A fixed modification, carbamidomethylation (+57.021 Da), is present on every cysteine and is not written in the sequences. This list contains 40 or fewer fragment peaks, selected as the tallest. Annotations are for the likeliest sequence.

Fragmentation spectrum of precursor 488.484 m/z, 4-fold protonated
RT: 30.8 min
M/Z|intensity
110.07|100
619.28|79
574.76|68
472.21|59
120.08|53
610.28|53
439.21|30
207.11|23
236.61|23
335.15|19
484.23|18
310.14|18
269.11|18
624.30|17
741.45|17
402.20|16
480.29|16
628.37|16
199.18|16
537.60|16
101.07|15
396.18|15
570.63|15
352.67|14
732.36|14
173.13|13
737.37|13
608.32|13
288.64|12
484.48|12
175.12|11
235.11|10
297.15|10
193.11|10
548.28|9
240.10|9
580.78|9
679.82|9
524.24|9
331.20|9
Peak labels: 175.12 (y1 +R), 335.15 (y2 +C), 472.21 (y3 +H), 236.61 (y3^2), 619.28 (y4 +F), 310.14 (y4^2), 732.36 (y5 +L), 402.20 (y6^2 +A), 524.24 (y8^2 +ED), 580.78 (y9^2 +L), 624.30 (y10^2 +S), 269.11 (b2 +HM), 439.21 (b4 +AV), 288.64 (b5^2 +H), 352.67 (b6^2 +Q), 396.18 (b7^2 +S), 574.76 (b10^2 +LED), 610.28 (b11^2 +A), 679.82 (y11-NH3^2), 484.23 (precursor-NH3^4), 101.07 (immonium Q), 110.07 (immonium H), 120.08 (immonium F), 484.48 (precursor-NH3^4 isotope)
Putative peptide: HMAVHQSLEDALFHCR
P(correct): 99%
Monoisotopic mass: 1949.8989 Da
Intensity explained: 76%
Bonds covered: 12 of 15
Protein match: Zinc finger and BTB domain-containing protein 39 (ZBTB39, O15060)
Taxon: Homo sapiens
Observed mass: 1949.907 Da

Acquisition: Sample species: Homo sapiens. Sample details: strain: U2OS; material: cells; method: Q Exactive HF; fraction: F5. Proteolysis was carried out with trypsin. Peptides were fragmented with HCD.